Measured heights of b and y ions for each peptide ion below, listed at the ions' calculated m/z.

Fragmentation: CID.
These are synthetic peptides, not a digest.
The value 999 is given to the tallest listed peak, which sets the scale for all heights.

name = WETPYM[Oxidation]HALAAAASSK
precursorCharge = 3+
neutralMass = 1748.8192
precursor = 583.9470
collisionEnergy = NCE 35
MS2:
232.1292:1 = y5++
234.1448:3 = y2
267.6477:2 = y6++
303.1663:3 = y7++
316.1292:118 = b2
321.1768:8 = y3
359.7083:3 = y8++
392.2140:16 = y4
395.2269:3 = y9++
417.1768:55 = b3
463.2511:39 = y5
463.7563:39 = y10++
481.1973:11 = b7++
514.2296:4 = b4
516.7158:39 = b8++
534.2882:54 = y6
537.2740:16 = y11++
605.3253:82 = y7
608.7764:15 = b10++
618.8057:23 = y12++
644.2950:6 = b11++
667.3321:357 = y13++
677.2930:5 = b5
679.8135:5 = b12++
715.3321:6 = b13++
717.8559:999 = y14++
718.4094:999 = y8
782.3772:88 = y15++
789.4465:24 = y9
802.3641:6 = b15++
824.3284:4 = b6
926.5054:6 = y10
961.3873:1 = b7
1032.4244:1 = b8
1073.5408:1 = y11
1145.5084:1 = b9
1236.6041:1 = y12
END

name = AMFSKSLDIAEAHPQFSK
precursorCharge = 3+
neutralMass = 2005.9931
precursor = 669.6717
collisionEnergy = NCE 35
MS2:
191.1103:2 = y3++
203.0849:28 = b2
234.1448:29 = y2
255.1396:8 = y4++
283.1438:4 = b5++
350.1533:46 = b3
372.1954:67 = y6++
381.2133:74 = y3
383.2018:58 = b7++
407.7140:105 = y7++
437.1853:68 = b4
440.7153:69 = b8++
472.2352:81 = y8++
497.2573:84 = b9++
507.7538:117 = y9++
509.2718:88 = y4
532.7759:53 = b10++
564.2958:466 = y10++
565.2803:113 = b5
597.2972:109 = b11++
606.3246:999 = y5
621.8093:127 = y11++
652.3123:499 = b6
678.3513:99 = y12++
701.3452:221 = b13++
721.8674:518 = y13++
743.3835:233 = y6
765.3964:68 = b7
785.9149:244 = y14++
813.9009:348 = b15++
814.4206:258 = y7
829.4308:514 = y15++
880.4233:323 = b8
887.4351:185 = b16++
902.9650:501 = y16++
930.9511:102 = b17++
943.4632:146 = y8
968.4853:89 = y17++
993.5074:122 = b9
1014.5003:147 = y9
1064.5444:71 = b10
1127.5844:84 = y10
1193.5870:63 = b11
1242.6113:25 = y11
1264.6241:114 = b12
1355.6954:3 = y12
1401.6831:36 = b13
1442.7274:7 = y13
END

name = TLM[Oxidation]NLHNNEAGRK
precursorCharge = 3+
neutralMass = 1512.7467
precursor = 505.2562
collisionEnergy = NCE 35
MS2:
147.1128:3 = y1
152.1106:1 = y2++
180.6213:2 = y3++
215.1390:64 = b2
216.1399:18 = y4++
280.6612:5 = y5++
303.2139:5 = y2
337.6826:6 = y6++
360.2354:16 = y3
362.1744:8 = b3
394.7041:25 = y7++
420.7053:12 = b7++
431.2725:66 = y4
463.2336:89 = y8++
476.2173:22 = b4
477.7267:24 = b8++
519.7756:35 = y9++
542.2480:42 = b9++
560.3151:21 = y5
576.7971:197 = y10++
577.7666:31 = b10++
589.3014:17 = b5
606.2773:7 = b11++
650.3148:999 = y11++
674.3580:14 = y6
684.3279:21 = b12++
706.8568:32 = y12++
726.3604:9 = b6
788.4009:8 = y7
840.4033:3 = b7
925.4598:3 = y8
954.4462:1 = b8
1038.5439:1 = y9
1083.4888:1 = b9
END

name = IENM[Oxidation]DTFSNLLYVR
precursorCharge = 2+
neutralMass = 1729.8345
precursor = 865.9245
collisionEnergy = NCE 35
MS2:
243.1339:4 = b2
274.1874:220 = y2
357.1768:33 = b3
437.2507:999 = y3
504.2122:70 = b4
506.2847:20 = y8++
550.3348:579 = y4
619.2392:132 = b5
663.4188:221 = y5
687.8397:27 = y11++
720.2869:109 = b6
744.8612:708 = y12++
777.4617:284 = y6
809.3825:124 = y13++
864.4938:5 = y7
954.3873:38 = b8
1011.5622:468 = y8
1068.4303:68 = b9
1112.6099:335 = y9
1181.5143:256 = b10
1227.6368:348 = y10
1294.5984:329 = b11
1374.6722:80 = y11
1457.6617:179 = b12
1488.7151:69 = y12
1556.7301:131 = b13
1617.7577:4 = y13
END

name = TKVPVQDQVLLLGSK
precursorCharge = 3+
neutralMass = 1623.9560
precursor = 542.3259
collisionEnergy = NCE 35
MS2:
202.6288:1 = y4++
230.1499:246 = b2
234.1448:30 = y2
259.1708:4 = y5++
291.1663:186 = y3
315.7129:62 = y6++
327.2027:118 = b6++
329.2183:171 = b3
365.2471:36 = y7++
384.7162:75 = b7++
404.2504:213 = y4
426.2711:32 = b4
429.2764:72 = y8++
448.7455:251 = b8++
486.7899:81 = y9++
498.2797:432 = b9++
517.3344:290 = y5
525.3395:122 = b5
550.8192:30 = y10++
554.8217:52 = b10++
600.3533:33 = y11++
611.3637:187 = b11++
630.4185:728 = y6
648.8797:633 = y12++
653.3981:103 = b6
667.9058:224 = b12++
696.4165:92 = b13++
698.4139:999 = y13++
729.4869:249 = y7
739.9325:36 = b14++
762.4614:16 = y14++
768.4250:75 = b7
857.5455:67 = y8
896.4836:84 = b8
972.5724:129 = y9
995.5520:39 = b9
1100.6310:5 = y10
1108.6361:6 = b10
1199.6995:1 = y11
1221.7201:1 = b11
END

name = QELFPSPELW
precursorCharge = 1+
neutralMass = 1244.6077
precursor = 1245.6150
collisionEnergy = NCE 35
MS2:
371.1925:14 = b3
447.2238:1 = y3
518.2609:33 = b4
544.2766:294 = y4
615.3137:5 = b5
631.3086:14 = y5
702.3457:69 = b6
728.3614:999 = y6
799.3985:22 = b7
875.4298:324 = y7
928.4411:87 = b8
988.5139:116 = y8
1041.5251:400 = b9
1117.5564:6 = y9
END